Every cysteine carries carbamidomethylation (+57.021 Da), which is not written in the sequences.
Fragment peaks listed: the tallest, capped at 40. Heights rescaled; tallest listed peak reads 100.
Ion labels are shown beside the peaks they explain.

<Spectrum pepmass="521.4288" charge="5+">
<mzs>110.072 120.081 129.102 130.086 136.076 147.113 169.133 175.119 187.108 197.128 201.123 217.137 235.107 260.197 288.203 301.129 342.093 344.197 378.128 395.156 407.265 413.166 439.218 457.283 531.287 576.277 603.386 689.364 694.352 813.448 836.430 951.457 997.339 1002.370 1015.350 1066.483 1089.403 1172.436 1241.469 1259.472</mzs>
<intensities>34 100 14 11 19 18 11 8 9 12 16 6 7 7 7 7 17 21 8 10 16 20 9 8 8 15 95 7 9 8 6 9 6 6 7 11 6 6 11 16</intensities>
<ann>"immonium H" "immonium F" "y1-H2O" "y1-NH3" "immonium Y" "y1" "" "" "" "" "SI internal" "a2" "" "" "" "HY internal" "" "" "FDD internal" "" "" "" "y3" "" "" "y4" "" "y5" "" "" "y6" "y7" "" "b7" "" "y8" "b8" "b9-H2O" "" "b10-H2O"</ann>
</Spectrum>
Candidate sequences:
1) IMHCYCHSTSIFDDFIHYEK, probability 0.90
Modifications: only the fixed ones
Molecular formula: C116H163N29O34S3
Error: -0.1 ppm
Precursor neutral mass: 2602.108 Da
Residues whose order the peaks leave open: I1-H7, T9-F12, Y18-E19

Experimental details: The study's record names Spodoptera frugiperda and Trichoplusia ni. Conditions of this sample: strain: Sf21; material: cells; extract: tryptic peptides, high pH reversed-phase prefractionated; method: MaxQuant Andromeda peak list, HCD FTMS. enzyme=trypsin. Processing: isotope clusters collapsed and converted to charge 1; other peaks left as measured.